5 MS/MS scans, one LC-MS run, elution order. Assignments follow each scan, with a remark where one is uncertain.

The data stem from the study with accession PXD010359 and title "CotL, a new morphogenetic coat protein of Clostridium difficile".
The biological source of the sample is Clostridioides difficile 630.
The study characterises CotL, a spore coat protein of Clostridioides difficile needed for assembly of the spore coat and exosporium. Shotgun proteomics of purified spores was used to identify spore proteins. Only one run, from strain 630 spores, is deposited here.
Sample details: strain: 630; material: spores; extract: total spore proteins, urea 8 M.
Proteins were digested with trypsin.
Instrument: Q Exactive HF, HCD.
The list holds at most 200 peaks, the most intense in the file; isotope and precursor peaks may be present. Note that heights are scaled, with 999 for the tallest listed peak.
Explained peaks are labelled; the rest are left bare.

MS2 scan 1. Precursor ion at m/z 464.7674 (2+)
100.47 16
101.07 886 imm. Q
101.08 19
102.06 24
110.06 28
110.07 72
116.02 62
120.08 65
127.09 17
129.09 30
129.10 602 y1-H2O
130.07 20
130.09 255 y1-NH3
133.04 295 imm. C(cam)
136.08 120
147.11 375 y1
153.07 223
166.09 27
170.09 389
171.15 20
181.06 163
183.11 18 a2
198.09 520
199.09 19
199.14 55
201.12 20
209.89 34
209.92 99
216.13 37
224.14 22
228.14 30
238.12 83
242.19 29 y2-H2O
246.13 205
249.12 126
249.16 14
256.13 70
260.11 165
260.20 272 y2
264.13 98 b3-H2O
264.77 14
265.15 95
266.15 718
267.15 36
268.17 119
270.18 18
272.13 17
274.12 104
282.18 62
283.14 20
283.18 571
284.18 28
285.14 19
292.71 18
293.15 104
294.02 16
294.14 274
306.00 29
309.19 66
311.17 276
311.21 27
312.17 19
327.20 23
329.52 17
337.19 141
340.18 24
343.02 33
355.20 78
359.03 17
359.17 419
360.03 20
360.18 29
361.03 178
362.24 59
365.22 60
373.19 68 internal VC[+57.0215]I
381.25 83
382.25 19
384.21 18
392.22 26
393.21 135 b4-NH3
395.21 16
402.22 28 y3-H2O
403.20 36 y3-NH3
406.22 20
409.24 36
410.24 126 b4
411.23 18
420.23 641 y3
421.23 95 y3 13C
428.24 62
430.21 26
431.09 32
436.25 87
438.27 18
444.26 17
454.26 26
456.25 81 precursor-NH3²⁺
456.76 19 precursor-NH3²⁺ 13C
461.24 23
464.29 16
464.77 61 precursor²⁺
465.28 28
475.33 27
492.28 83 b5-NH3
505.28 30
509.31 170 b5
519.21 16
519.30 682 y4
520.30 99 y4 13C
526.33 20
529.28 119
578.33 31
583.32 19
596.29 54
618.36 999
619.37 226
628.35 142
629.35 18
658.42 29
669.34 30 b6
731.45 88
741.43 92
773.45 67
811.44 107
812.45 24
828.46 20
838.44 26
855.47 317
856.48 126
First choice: [-17.0265]-QVAKVC[+57.0215]IK - 0.35
Precursor neutral mass: 927.520 Da

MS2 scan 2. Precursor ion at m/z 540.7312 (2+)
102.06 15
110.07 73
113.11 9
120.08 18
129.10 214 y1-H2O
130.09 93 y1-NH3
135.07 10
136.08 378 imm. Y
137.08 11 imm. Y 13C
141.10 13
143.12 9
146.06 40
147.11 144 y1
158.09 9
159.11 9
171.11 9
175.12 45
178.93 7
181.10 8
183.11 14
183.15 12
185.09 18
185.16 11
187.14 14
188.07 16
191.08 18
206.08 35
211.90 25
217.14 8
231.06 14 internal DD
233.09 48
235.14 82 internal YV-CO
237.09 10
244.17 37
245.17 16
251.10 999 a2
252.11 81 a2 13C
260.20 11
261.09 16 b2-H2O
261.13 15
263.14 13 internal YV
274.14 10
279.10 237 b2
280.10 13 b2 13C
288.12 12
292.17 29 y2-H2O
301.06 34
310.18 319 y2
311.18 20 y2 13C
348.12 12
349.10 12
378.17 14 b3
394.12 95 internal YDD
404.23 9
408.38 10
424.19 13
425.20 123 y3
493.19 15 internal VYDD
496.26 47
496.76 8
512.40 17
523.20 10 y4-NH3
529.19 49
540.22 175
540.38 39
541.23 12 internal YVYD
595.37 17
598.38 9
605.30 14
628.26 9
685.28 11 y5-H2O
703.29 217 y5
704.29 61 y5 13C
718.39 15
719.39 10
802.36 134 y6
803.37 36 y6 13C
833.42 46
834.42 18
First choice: DYVYDDYK - 0.80
Precursor neutral mass: 1079.448 Da

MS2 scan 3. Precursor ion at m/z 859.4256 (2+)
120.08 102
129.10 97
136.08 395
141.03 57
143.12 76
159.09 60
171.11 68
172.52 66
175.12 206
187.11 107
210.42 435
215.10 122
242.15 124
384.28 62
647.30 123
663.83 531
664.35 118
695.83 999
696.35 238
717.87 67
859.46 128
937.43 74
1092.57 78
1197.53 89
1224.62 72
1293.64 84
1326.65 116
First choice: none found
Precursor neutral mass: 1716.837 Da

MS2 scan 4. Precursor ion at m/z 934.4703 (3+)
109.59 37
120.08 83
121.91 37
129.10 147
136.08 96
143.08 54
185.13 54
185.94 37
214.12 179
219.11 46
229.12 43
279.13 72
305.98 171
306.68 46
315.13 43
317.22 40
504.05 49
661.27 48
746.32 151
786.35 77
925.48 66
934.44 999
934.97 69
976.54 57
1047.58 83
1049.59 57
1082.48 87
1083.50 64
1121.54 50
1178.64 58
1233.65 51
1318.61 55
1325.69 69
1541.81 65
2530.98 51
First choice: unassigned
Precursor neutral mass: 2800.389 Da

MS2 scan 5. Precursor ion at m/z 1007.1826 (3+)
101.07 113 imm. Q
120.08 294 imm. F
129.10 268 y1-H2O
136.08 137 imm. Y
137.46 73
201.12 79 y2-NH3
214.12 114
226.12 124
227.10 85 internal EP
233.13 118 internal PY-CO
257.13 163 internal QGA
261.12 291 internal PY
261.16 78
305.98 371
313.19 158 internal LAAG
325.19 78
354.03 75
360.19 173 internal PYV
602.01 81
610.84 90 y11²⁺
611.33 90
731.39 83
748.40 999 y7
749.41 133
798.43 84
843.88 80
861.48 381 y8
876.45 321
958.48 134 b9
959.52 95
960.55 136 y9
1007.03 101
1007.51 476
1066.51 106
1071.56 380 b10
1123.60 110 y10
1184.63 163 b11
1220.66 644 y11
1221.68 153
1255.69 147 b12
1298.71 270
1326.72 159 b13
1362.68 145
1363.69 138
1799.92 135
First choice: LRGVESQGMILAAGDDGEPYVLPFTQGAK - 0.90
Elemental formula: C133H211N35O43S
Cleavages seen: 10 of 28
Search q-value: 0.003
Precursor neutral mass: 3018.526 Da
Residues whose order the peaks leave open: L1-M9, G14-E18, P23-K29